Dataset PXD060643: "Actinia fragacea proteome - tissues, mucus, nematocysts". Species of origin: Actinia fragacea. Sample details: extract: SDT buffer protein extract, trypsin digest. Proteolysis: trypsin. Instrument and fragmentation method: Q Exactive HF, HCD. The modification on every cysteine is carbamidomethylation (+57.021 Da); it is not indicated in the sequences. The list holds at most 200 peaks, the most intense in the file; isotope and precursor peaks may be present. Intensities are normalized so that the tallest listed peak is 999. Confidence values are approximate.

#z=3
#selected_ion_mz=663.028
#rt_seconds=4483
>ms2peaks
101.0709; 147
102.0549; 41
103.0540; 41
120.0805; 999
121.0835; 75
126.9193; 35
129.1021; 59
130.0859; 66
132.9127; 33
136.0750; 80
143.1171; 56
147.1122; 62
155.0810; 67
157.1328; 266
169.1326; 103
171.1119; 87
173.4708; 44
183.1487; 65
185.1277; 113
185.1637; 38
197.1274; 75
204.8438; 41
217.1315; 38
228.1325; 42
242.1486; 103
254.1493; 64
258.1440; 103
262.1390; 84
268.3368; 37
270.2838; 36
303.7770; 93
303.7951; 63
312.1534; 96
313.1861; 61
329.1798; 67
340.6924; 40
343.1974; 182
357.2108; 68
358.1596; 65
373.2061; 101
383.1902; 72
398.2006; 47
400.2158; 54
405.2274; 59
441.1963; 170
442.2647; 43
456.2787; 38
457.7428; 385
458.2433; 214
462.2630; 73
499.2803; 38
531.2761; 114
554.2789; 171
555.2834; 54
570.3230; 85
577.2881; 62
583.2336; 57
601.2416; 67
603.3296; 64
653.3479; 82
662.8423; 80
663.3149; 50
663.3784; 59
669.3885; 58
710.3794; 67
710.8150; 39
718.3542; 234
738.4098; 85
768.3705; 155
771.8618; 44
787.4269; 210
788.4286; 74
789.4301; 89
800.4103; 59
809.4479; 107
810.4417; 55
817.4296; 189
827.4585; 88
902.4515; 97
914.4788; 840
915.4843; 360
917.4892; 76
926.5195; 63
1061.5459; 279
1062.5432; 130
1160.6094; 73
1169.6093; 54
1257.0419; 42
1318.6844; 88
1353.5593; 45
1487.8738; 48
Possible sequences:
- ALQSGLVSAVFPVDELVN[+0.9840]K (0.99)
Mods: deamidation on N18
Calculated monoisotopic mass: 1986.0674 Da
Share of listed intensity explained: 72%
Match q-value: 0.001
Source protein: Enoyl-CoA hydratase, mitochondrial (LOC116298439, A0A6P8IBE5)
Measured neutral mass: 1986.062 Da
Order not fixed by the main ion series: A1-L2, G5-L6, S8-A9, E15-V17
Identified fragments:
mz,ion
120.0805,imm(F)
914.4788,y8
457.7428,y8++
915.4843,y8 iso1
1061.5459,y9
157.1328,a2
718.3542,y6
458.2433,y8++ iso1
817.4296,y7
343.1974,y3-H2O
554.2789,int. PVDEL
441.1963,int. PVDE
101.0709,imm(Q)
1062.5432,y9 iso1
531.2761,y9++
185.1277,b2
809.4479,b9-H2O
242.1486,int. LQ
169.1326,int. PV-CO
258.1440,int. SGL
312.1534,int. PVD
1318.6844,y12
827.4585,b9
171.1119,int. GL
570.3230,b6
738.4098,b8-H2O
262.1390,y2
653.3479,int. PVDELV
197.1274,int. PV
121.0835,imm(F) iso1
1160.6094,y10
383.1902,b4-NH3
357.2108,int. SGLV
329.1798,int. LQS
130.0859,y1-NH3
358.1596,int. DEL
603.3296,y5
926.5195,b10
147.1122,y1
313.1861,b3
129.1021,y1-H2O
669.3885,b7
143.1171,int. GL-CO
400.2158,b4
555.2834,int. PVDEL iso1
102.0549,imm(E)
456.2787,y4-H2O